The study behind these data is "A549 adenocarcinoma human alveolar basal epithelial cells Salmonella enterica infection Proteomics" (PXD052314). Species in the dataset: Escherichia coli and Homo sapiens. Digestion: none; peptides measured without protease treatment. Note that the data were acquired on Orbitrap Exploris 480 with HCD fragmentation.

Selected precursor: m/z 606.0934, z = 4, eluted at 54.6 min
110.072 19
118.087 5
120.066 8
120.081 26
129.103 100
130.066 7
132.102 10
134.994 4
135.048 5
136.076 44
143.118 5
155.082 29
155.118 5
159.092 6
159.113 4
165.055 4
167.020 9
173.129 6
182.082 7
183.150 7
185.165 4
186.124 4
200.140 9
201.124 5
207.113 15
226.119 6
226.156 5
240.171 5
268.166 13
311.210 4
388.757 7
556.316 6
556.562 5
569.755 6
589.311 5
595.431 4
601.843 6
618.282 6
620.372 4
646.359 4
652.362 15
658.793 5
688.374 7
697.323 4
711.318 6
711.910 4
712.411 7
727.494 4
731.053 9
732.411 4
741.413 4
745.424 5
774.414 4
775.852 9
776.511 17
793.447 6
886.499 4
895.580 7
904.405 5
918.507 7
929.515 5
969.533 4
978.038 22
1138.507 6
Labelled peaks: y1 +T 120.066, y6 727.494, y8 +PA 895.580, y11^2+ +KDT 620.372, y17^2+ 929.515, y18^2+ +P 978.038, y18^3+ 652.362, y21^3+ +PGI 741.413, y21^4+ 556.316, b2 +KA 200.140, y18-NH3^2+ 969.533, prec-NH3^4+ 601.843, y21^4+ M+1 556.562
Call: KAPGIPSGMETLKDTPAPRLLKT [highly likely]
Precursor mass error: -0.7 ppm | Explained intensity: 16% | Cleavages seen: 7 of 22 | Source protein: Sulfotransferase 1A1 (SULT1A1, P50225) | Residues: 85-107 | Measured neutral mass: 2420.344 Da